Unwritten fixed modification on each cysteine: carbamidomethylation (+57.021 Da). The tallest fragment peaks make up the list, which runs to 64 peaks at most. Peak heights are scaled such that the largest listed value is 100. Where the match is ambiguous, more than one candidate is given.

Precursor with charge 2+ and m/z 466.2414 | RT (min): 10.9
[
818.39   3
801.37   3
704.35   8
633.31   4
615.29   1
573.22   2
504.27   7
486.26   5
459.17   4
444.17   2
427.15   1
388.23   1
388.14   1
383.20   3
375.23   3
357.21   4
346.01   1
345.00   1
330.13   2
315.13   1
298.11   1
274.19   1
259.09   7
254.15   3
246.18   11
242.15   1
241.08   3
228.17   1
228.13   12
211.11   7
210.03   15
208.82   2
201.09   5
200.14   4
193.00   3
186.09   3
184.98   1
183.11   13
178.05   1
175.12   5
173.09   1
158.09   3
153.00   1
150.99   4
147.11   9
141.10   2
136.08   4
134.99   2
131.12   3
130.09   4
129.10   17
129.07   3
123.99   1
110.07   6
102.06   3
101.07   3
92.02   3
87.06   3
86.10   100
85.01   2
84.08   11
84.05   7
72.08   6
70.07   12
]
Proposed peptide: LNAEEEVK - very high
Calculated mass: 930.4658 Da; Matched intensity: 72%; Bond coverage: 7 of 7; Neutral mass: 930.468 Da; Order not fixed by the main ion series: none
Identified fragments: 72.08: imm(V); 84.05: imm(E-H2O); 84.08: imm(K-NH3); 86.10: imm(L/I); 87.06: imm(N); 102.06: imm(E); 129.10: y1-H2O; 130.09: y1-NH3; 147.11: y1; 158.09: internal NA-CO; 173.09: internal AE-CO; 186.09: internal NA; 200.14: a2; 201.09: internal AE; 211.11: b2-NH3; 228.13: b2; 228.17: y2-H2O; 241.08: internal EE-H2O; 246.18: y2; 259.09: internal EE; 315.13: internal NAE; 330.13: internal AEE; 357.21: y3-H2O; 375.23: y3; 388.14: internal EEE; 444.17: internal NAEE; 459.17: internal AEEE; 486.26: y4-H2O; 504.27: y4; 633.31: y5; 704.35: y6; 801.37: y7-NH3; 818.39: y7

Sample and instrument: The protease here was trypsin. Tandem mass spectra were obtained on Q Exactive HF by means of HCD fragmentation.